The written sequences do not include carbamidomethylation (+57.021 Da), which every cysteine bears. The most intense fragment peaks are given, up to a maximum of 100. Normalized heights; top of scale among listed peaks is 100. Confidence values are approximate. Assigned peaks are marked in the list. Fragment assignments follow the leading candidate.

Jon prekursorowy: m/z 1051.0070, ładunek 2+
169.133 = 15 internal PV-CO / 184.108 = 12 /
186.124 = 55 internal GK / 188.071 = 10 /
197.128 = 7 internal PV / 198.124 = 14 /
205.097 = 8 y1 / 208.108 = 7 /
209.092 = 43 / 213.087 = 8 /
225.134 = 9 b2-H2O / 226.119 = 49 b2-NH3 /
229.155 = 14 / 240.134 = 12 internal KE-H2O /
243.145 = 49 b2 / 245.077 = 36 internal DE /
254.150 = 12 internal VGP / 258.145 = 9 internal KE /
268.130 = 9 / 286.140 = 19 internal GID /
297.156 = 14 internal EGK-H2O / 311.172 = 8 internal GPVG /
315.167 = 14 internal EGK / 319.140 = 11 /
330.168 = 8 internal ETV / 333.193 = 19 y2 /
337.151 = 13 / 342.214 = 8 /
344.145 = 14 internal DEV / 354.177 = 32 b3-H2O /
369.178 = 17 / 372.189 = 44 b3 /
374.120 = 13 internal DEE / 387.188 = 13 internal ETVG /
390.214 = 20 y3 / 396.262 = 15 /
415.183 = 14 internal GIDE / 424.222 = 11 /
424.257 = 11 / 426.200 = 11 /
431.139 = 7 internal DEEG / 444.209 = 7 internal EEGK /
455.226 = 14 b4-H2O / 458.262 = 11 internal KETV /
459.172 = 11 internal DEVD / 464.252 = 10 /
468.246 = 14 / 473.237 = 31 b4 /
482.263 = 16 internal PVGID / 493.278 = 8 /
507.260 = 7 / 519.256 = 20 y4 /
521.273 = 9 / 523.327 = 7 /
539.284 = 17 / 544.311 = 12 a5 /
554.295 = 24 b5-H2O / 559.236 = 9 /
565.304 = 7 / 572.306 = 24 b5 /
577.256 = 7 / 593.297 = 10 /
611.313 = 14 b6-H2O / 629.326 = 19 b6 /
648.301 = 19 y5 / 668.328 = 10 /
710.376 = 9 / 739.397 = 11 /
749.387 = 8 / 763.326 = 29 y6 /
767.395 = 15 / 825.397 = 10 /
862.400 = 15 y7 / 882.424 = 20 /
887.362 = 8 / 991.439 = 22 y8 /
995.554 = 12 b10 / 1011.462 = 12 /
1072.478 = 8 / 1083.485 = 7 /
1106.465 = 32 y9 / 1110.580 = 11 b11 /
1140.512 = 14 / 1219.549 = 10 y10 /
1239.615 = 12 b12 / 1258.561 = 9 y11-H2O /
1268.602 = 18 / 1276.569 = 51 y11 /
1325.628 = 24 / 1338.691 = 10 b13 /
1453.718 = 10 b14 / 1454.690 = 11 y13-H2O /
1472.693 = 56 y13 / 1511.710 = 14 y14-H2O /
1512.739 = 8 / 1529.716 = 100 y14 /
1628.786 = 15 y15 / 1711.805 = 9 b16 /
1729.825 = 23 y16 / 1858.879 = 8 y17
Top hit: NKETVGPVGIDEVDEEGKW [99%]
Mods: none
Formula: C91H141N23O34
Calculated mass: 2100.0011 Da
Precursor error: -0.8 ppm
Intensity explained: 71%
Backbone bonds with an ion: 16 of 18
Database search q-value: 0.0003
Species: Caenorhabditis elegans
Observed mass: 2099.999 Da
Order taken from the database: N1-K2, P7-V8

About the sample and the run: The specimen is from Caenorhabditis elegans. Sample conditions: strain: syp-4::ha(ie29); gfp::cosa-1(meIs8); genotype: HA-tagged SYP-4, GFP-tagged COSA-1; material: meiotic nuclei from germline; time: young adult (48 hours after L1); medium: peptone-enriched nematode growth medium with E. coli OP50; treatment: bait: anti-HA antibody (SYP-4::HA); extract: anti-HA immunoprecipitation, in-gel digestion. The protease used was chymotrypsin.